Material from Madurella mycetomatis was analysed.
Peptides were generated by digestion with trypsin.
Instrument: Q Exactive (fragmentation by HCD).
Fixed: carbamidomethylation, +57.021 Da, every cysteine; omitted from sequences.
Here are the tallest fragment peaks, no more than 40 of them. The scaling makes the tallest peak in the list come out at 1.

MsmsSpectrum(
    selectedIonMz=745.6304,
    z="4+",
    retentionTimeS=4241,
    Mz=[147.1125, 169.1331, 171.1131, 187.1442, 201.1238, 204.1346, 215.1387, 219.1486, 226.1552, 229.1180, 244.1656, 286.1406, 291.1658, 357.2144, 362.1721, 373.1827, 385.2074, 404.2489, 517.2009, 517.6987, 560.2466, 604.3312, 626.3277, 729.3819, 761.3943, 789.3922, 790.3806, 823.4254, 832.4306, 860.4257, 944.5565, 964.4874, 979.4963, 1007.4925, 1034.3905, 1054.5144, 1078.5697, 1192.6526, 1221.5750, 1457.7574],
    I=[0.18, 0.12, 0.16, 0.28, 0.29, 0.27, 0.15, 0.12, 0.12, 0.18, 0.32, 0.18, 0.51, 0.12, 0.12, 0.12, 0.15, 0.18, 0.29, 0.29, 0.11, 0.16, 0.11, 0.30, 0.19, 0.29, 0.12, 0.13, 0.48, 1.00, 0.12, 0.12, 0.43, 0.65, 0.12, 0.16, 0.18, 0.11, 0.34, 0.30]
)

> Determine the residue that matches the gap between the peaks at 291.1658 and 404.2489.
The difference is 113.0831, which corresponds to leucine or isoleucine (L/I), residue mass 113.0841.

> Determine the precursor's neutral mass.
Evaluating 4 × (m/z − 1.00728) gives 2978.492 Da.

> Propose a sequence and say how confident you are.
1. TDRPVGYAFVDLSTPTEADRAIAELSGK 0.99

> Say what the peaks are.
b8 860.4257, b9 1007.4925, y3 291.1658, a8 832.4306, a9 979.4963, b11 1221.5750, y14^2 729.3819, y14 1457.7574, internal LS 201.1238, b7 789.3922, y2 204.1346, a7 761.3943, internal STP 286.1406, y1 147.1125, y4 404.2489, internal DL 229.1180, y6 604.3312, internal AIAE 385.2074, y16^2 823.4254, b3 373.1827, internal FVD 362.1721, y9 944.5565, b6 626.3277

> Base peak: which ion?
m/z 860.4257 is identified as b8, representing the first 8 residues (TDRPVGYA), charge 1+.

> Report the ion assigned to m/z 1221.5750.
The peak at m/z 1221.5750 is b11: the first 11 residues (TDRPVGYAFVD), charge 1+.

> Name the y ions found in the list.
y1, y2, y3, y4, y6, y9, y14 and y16.

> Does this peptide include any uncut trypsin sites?
1, on the C-terminal side of R20.